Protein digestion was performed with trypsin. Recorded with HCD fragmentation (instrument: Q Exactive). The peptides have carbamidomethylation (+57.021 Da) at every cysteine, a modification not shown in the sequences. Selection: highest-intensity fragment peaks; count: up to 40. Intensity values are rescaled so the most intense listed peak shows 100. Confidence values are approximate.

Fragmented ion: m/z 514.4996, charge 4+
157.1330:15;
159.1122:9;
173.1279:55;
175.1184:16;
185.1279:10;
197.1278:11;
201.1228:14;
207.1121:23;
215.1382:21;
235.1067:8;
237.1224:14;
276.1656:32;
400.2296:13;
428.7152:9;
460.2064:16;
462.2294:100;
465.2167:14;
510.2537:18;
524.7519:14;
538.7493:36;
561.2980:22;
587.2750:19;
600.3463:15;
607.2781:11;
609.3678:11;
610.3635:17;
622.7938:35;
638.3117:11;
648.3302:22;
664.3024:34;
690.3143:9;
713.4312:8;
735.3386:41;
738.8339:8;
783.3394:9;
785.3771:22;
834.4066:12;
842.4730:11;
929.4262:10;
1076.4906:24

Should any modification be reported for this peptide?
None to report.

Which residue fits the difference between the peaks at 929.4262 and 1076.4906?
Peak-to-peak difference 147.0644; matches phenylalanine (F), residue mass 147.0684.

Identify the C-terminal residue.
Residue: arginine (R).

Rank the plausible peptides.
1. TYLHHYNFPAYSVGETR (prob. 0.98)

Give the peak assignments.
462.23 y4 | 538.75 b8 2+ | 622.79 b10 2+ | 276.17 y2 | 1076.49 b8 | 207.11 AY-CO internal | 648.33 y6 | 561.30 y5 | 587.28 b9 2+ | 175.12 y1 | 465.22 b7 2+ | 237.12 a2 | 929.43 b7 | 235.11 AY internal | 738.83 b12-H2O 2+

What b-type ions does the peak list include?
b7, b8, b9 and b10.

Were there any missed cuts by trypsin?
It has none.